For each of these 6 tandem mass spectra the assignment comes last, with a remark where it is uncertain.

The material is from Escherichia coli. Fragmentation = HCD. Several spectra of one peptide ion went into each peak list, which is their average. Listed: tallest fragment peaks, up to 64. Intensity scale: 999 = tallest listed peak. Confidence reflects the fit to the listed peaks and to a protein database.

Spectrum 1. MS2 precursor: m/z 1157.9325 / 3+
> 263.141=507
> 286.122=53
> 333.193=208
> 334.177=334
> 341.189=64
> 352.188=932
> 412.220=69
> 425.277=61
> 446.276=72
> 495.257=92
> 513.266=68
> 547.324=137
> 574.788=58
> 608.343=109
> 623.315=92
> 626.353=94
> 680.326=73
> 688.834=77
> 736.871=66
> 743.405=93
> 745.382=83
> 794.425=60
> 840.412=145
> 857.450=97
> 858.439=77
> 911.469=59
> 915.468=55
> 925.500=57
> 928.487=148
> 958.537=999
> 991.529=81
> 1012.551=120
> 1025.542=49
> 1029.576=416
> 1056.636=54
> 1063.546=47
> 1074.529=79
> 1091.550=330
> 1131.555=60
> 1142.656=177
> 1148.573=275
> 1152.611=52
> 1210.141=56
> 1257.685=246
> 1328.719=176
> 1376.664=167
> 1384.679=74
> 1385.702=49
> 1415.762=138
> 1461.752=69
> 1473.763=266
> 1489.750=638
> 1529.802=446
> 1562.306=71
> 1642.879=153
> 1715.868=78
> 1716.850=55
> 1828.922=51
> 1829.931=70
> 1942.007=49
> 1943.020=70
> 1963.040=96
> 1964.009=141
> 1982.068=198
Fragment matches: y(2)+ = 333.193; y(3)+ = 446.276; y(4)+ = 547.324; y(8)+ = 958.537; y(9)+ = 1029.576; y(10)+ = 1142.656; y(11)+ = 1257.685; y(12)+ = 1328.719; y(13)+ = 1415.762; y(15)+ = 1529.802; y(16)+ = 1642.879; y(19)+ = 1982.068; y(19)++ = 991.529; y(31)+++ = 1091.550; b(7)+ = 743.405; b(8)+ = 858.439; b(16)+ = 1716.850; b(17)+ = 1829.931; b(17)++ = 915.468; b(18)+ = 1943.020; y(9)-NH3+ = 1012.551; b(8)-H2O+ = 840.412; b(9)-H2O+ = 911.469; b(10)-H2O+ = 1074.529; b(11)-H2O+ = 1131.555; b(13)-H2O++ = 680.326; b(21)-H2O++ = 1063.546; int(GPM) = 286.122; int(PSNL) = 412.220; int(PSNLT) = 513.266; int(PSNLTI) = 626.353
Suggested sequence: KASQNTLN[+0.9840]AYGPMLPELLGGSADLAPSNLTIWK, 95%

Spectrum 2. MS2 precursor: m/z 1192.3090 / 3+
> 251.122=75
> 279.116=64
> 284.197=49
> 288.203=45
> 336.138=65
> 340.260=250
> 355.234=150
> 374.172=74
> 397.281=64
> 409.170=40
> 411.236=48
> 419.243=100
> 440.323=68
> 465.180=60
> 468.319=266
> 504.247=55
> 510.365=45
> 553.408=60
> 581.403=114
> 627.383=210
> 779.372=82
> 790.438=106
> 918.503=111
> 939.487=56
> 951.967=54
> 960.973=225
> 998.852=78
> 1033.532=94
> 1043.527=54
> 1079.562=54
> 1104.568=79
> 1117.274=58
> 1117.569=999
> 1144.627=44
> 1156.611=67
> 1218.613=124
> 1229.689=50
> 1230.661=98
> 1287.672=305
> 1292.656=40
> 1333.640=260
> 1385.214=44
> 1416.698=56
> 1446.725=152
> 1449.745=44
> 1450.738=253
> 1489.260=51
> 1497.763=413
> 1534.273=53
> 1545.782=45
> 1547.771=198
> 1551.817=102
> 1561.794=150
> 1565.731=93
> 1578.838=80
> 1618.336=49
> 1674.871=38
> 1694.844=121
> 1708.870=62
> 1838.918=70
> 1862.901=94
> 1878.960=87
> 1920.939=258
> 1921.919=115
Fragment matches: y(2)+ = 288.203; y(3)+ = 419.243; y(7)+ = 779.372; y(10)+ = 1117.569; y(11)+ = 1230.661; y(12)+ = 1287.672; y(13)+ = 1450.738; y(14)+ = 1578.838; y(16)+ = 1838.918; y(23)++ = 1292.656; y(25)++ = 1385.214; y(28)++ = 1497.763; y(30)++ = 1561.794; y(31)++ = 1618.336; y(32)++ = 1674.871; b(3)+ = 340.260; b(5)+ = 510.365; b(6)+ = 581.403; b(22)++ = 1144.627; b(24)++ = 1229.689; y(28)-NH3++ = 1489.260; a(6)+ = 553.408; int(LLG) = 284.197; int(LLGA) = 355.234; int(IME) = 374.172; int(ILLG) = 397.281; int(PGAGK) = 411.236
Suggested sequence: IILLGAPGAGKGTQAQFIMEKYGIPQISTGDMLR, 90%

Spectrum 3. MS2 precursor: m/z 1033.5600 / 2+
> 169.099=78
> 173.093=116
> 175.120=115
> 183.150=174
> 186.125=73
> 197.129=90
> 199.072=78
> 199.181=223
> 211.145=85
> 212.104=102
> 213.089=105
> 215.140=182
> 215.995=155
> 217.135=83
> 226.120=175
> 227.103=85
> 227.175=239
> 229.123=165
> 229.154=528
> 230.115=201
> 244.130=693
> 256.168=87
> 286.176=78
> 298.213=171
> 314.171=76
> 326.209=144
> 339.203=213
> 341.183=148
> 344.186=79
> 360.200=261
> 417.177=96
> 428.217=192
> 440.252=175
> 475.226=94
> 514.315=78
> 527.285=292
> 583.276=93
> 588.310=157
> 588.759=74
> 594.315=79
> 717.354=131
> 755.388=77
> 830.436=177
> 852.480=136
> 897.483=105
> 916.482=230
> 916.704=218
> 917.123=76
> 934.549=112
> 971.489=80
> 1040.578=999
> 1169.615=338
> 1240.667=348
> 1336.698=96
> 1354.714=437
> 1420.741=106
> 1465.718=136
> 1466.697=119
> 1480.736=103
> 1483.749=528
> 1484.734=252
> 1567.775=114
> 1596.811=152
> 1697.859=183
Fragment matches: y(1)+ = 175.120; y(3)+ = 360.200; y(4)+ = 475.226; y(5)+ = 588.310; y(6)+ = 717.354; y(7)+ = 830.436; y(9)+ = 1040.578; y(10)+ = 1169.615; y(11)+ = 1240.667; y(12)+ = 1354.714; y(13)+ = 1483.749; y(14)+ = 1596.811; y(15)+ = 1697.859; b(2)+ = 227.175; b(3)+ = 298.213; y(12)-H2O+ = 1336.698; y(13)-H2O+ = 1465.718; y(13)-NH3+ = 1466.697; a(2)+ = 199.181; int(AT) = 173.093; int(PI-CO) = 183.150; int(TI-H2O) = 197.129; int(PI) = 211.145; int(TI) = 215.140; int(AAT-H2O) = 226.120; int(Q[+0.9840]P) = 227.103; int(ID) = 229.123; int(AAT) = 244.130; int(IAA) = 256.168; int(ATI) = 286.176; int(TIE) = 344.186; int(IENA) = 428.217; y(13)+ M+1 = 1484.734
Suggested sequence: IIAATIENAQ[+0.9840]PILQ[+0.9840]IDNAR, 85%; alternatively IIAATIEN[+0.9840]AQPILQ[+0.9840]IDNAR, 15%

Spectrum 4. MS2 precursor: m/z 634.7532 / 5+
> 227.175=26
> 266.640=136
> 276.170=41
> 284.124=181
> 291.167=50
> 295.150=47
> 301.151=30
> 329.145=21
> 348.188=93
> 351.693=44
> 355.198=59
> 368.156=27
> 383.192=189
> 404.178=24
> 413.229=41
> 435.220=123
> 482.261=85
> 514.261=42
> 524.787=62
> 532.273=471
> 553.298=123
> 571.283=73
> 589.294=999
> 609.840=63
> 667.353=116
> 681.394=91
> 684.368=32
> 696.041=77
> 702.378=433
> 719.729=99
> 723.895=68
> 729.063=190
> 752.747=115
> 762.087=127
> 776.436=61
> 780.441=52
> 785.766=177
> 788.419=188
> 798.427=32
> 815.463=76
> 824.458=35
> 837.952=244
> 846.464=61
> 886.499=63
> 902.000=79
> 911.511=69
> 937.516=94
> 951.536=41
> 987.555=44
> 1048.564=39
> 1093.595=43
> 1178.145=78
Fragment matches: y(3)+ = 291.167; y(4)+ = 348.188; y(5)+ = 435.220; y(6)+ = 532.273; y(6)++ = 266.640; y(7)+ = 589.294; y(7)++ = 295.150; y(8)+ = 702.378; y(8)++ = 351.693; y(9)+ = 815.463; y(10)+ = 886.499; b(2)+ = 276.170; b(3)+ = 413.229; b(7)+ = 798.427; b(8)+ = 911.511; b(9)+ = 1048.564; b(9)++ = 524.787; b(10)++ = 553.298; b(11)++ = 609.840; b(12)++ = 667.353; b(13)++ = 723.895; b(14)++ = 788.419; b(15)++ = 837.952; b(16)++ = 902.000; b(19)+++ = 696.041; b(20)+++ = 729.063; b(21)+++ = 762.087; b(22)++ = 1178.145; b(22)+++ = 785.766; y(6)-H2O+ = 514.261; y(7)-H2O+ = 571.283; int(II) = 227.175; int(PGE) = 284.124; int(PSGS) = 329.145; int(IGPS) = 355.198; int(PGEV) = 383.192; int(PGEVV) = 482.261
Suggested sequence: KFHGQTVLHGIDLEVKPGEVVAIIGPSGSGK, 99%

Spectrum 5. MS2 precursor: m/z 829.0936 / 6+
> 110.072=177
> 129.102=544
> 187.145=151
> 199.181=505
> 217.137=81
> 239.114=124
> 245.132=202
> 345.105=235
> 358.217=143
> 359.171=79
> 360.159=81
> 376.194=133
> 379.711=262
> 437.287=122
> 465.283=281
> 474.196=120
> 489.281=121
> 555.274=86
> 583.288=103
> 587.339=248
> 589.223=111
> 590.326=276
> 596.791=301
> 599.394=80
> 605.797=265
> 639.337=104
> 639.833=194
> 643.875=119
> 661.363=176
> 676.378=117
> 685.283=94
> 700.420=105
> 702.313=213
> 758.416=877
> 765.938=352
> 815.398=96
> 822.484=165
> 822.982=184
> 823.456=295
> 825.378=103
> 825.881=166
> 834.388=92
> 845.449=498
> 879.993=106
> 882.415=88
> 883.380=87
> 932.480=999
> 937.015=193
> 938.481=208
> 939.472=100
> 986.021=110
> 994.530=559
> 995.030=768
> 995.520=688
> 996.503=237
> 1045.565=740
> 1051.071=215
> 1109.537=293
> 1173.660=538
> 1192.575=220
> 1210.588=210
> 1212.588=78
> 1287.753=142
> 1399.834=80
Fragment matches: y(3)+ = 376.194; y(4)+ = 489.281; y(5)+ = 590.326; y(6)+ = 661.363; y(7)+ = 758.416; y(7)++ = 379.711; y(8)+ = 845.449; y(9)+ = 932.480; y(10)+ = 1045.565; y(11)+ = 1173.660; y(11)++ = 587.339; y(12)++ = 643.875; y(13)+ = 1399.834; y(13)++ = 700.420; y(14)++ = 765.938; y(15)++ = 822.484; y(16)++ = 879.993; y(17)++ = 937.015; y(18)++ = 994.530; y(19)++ = 1051.071; b(30)+++ = 1109.537; y(3)-NH3+ = 359.171; y(18)-NH3++ = 986.021; int(IM-CO) = 217.137; int(IM) = 245.132; int(DND) = 345.105; int(IML) = 358.217; int(PN[+0.9840]F) = 360.159; int(NDIM) = 474.196; immonium H = 110.072; y(15)++ M+1 = 822.982; y(18)++ M+1 = 995.030; y(18)++ M+2 = 995.520
Suggested sequence: IDVLEGNEQFINAAKIITH[+15.9949]PN[+0.9840]FN[+0.9840]GNTLDNDIMLIKLSSPATLNSR, 50%; alternatively IDVLEGNEQFINAAKIITHP[+15.9949]N[+0.9840]FN[+0.9840]GNTLDNDIMLIKLSSPATLNSR, 20%

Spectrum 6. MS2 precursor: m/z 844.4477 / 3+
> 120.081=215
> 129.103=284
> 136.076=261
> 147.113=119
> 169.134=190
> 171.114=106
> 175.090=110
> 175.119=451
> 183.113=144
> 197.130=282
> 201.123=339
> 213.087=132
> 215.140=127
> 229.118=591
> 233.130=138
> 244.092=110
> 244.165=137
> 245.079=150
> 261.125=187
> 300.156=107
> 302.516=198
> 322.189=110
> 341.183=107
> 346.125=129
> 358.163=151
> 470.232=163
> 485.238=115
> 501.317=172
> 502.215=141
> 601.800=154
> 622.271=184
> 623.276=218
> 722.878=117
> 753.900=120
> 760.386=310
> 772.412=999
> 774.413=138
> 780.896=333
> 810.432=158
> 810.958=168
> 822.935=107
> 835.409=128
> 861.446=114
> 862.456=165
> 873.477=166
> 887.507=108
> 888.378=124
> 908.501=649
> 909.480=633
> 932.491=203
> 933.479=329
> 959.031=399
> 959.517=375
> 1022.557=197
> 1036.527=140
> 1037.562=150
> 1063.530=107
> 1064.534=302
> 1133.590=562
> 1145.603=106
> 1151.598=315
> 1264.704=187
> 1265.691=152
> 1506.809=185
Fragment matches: y(1)+ = 175.119; y(6)+ = 772.412; y(7)+ = 909.480; y(8)+ = 1022.557; y(9)+ = 1151.598; y(10)+ = 1264.704; y(12)+ = 1506.809; y(12)++ = 753.900; y(13)++ = 810.432; y(15)++ = 908.501; y(16)++ = 959.031; b(2)+ = 229.118; b(3)+ = 358.163; y(9)-H2O+ = 1133.590; a(2)+ = 201.123; int(PV-CO) = 169.134; int(PV) = 197.130; int(DE) = 245.079; int(DET) = 346.125; int(NQIE) = 485.238; y(16)++ M+1 = 959.517; y(10)+ M+1 = 1265.691
Suggested sequence: IDETGVTPVINQIELHPLMQQR, 99%